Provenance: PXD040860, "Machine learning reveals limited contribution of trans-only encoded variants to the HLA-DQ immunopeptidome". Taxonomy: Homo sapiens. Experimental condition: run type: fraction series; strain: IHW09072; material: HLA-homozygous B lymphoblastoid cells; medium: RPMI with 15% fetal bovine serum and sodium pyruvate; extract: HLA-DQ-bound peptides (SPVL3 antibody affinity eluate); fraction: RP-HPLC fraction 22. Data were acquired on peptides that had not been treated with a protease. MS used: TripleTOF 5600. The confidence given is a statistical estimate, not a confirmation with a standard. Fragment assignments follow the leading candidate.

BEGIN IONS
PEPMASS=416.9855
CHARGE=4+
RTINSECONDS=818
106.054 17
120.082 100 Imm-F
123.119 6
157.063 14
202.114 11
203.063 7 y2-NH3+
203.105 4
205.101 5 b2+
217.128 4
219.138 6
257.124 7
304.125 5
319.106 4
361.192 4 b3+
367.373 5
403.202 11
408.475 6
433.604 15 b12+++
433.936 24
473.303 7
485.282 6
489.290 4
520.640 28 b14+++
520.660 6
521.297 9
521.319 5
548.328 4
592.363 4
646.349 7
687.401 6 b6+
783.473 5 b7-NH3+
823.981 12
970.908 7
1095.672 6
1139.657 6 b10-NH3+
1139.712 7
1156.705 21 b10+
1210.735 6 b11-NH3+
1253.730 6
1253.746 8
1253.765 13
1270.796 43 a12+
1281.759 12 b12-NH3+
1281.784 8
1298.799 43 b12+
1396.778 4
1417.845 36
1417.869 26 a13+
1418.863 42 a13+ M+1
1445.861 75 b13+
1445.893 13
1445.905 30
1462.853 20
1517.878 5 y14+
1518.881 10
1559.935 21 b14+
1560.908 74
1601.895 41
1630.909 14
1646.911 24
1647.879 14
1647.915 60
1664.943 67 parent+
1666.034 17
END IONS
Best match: FGRIGRLVTRAAFNS - highly likely
Chemical formula: C74H121N25O19
Theoretical neutral mass: 1663.9271 Da
Backbone bonds with an ion: 8 of 14
Protein's organism: Homo sapiens
Order taken from the database: I4-R6, L7-R10